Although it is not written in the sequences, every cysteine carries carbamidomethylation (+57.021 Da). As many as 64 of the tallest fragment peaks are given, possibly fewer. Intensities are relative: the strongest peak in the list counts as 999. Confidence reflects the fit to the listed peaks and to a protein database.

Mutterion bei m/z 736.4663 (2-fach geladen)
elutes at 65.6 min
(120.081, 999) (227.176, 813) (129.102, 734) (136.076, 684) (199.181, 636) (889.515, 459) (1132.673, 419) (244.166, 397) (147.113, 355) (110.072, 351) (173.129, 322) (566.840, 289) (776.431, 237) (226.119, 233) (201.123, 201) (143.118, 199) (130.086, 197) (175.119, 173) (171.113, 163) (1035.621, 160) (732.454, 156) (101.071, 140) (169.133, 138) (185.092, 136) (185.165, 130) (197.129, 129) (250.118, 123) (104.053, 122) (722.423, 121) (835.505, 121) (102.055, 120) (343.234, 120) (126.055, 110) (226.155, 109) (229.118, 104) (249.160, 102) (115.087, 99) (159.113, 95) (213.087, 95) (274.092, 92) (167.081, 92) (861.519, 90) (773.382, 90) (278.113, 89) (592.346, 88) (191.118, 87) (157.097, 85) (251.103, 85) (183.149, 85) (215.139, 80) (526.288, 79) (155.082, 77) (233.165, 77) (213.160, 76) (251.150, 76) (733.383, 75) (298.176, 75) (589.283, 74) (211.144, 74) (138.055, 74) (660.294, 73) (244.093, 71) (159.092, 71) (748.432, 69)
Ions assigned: 147.113 y1, 244.166 y2, 722.423 y6, 835.505 y7, 1035.621 y9, 1132.673 y10, 566.840 y10²⁺, 227.176 b2, 129.102 y1-H2O, 130.086 y1-NH3, 226.155 y2-H2O, 199.181 a2, 298.176 internal LPS, 526.288 internal PSLLD, 110.072 imm. H
First choice: LLLPSLLDLHLPK, high, 99%
Precursor error: +0.4 ppm
Explained intensity: 39%
Bonds covered: 7 of 12
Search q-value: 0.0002

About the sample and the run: Proteolysis: trypsin. Instrument used: Q Exactive HF-X.